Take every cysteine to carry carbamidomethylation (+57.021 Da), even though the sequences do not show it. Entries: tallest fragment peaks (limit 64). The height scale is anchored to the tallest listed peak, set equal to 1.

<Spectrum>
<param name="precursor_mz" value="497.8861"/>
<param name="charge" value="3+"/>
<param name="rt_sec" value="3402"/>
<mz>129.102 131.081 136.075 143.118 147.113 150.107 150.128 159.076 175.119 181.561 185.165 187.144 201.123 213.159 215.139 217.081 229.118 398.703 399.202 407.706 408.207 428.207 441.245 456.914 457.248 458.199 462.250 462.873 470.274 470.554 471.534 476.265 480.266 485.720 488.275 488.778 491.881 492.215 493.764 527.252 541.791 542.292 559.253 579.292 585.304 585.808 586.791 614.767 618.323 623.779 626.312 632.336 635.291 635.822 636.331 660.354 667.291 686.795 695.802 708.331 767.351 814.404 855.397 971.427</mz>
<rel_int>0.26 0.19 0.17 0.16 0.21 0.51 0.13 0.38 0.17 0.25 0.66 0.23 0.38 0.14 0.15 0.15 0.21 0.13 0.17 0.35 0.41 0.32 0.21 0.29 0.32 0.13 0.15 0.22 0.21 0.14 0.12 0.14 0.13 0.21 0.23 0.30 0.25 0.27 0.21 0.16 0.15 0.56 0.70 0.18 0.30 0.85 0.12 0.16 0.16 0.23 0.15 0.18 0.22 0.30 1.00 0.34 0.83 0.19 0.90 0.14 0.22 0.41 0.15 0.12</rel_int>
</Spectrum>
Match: TGSEFDFEEM[Oxidation]KR
P(correct): 99%
Runners-up: n/a
Chemical formula: C63H94N16O24S | Calculated mass: 1490.6348 Da | Matched intensity: 31% | Bonds covered: 9 of 11 | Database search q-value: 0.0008 | Protein match: Rab GDP dissociation inhibitor beta (Gdi2, Q61598) | Location: 425-436 | Taxon: Mus musculus | Observed mass: 1490.636 Da | Order not fixed by the main ion series: E9-K11
Fragment assignments:
175.119: y1
579.292: y4
708.331: y5
855.397: y6
428.207: y6²⁺
485.720: y7²⁺
559.253: y8²⁺
623.779: y9²⁺
667.291: y10²⁺
695.802: y11²⁺
159.076: b2
527.252: y8-CH4SO²⁺
614.767: y9-H2O²⁺
635.291: y10-CH4SO²⁺
686.795: y11-H2O²⁺
131.081: a2
491.881: parent-H2O³⁺
492.215: parent-NH3³⁺

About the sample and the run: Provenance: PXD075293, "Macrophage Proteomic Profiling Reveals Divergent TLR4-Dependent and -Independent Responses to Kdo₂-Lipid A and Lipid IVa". Source species: Mus musculus. Sample details: strain: immortalized bone-marrow-derived macrophages (iBMDM); material: cells; genotype: wild type; treatment: Pam3CSK4 priming then transfected Kdo2-lipid A (double stimulation); time: 6 h priming then 24 h transfection. Protease for the digest: trypsin. Precursors were fragmented using HCD; instrument: LTQ Orbitrap Elite.